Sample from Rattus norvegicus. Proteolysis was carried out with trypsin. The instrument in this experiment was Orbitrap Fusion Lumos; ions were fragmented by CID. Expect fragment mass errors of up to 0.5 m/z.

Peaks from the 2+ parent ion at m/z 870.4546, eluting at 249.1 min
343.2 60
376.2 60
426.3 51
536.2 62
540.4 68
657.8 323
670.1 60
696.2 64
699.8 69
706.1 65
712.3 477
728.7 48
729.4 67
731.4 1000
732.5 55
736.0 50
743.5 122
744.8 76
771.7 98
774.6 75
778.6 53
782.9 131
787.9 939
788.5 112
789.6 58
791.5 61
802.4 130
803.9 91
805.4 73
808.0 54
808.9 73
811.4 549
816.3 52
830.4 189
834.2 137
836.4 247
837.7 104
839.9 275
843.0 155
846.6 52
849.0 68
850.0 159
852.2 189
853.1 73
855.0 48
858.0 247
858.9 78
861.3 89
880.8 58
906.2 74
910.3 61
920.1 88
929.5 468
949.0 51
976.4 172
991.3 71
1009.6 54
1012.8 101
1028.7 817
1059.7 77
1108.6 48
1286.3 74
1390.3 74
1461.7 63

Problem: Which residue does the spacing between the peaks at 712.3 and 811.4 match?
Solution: Delta = 99.1; match: valine (V) (residue mass 99.1).

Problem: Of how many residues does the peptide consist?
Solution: Peptide length = 15 residues.

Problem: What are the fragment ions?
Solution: y3 +FLF (426.3) | y5 +GG (540.4) | y7 +GD (712.3) | y8 +V (811.4) | y10 +VV (1009.6) | b1 +(+229.16)-L (343.2) | b5 (731.4) | b6 +V (830.4) | b7 +V (929.5) | b8 +V (1028.7) | b13 (1461.7) | a6 (802.4) | prec-H2O^2 (861.3) | b5 M+1 (732.5)

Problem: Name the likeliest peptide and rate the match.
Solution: (+229.16)-LDSGEVVVGDGGFLF, 99%

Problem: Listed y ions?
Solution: y3, y5, y7, y8 and y10.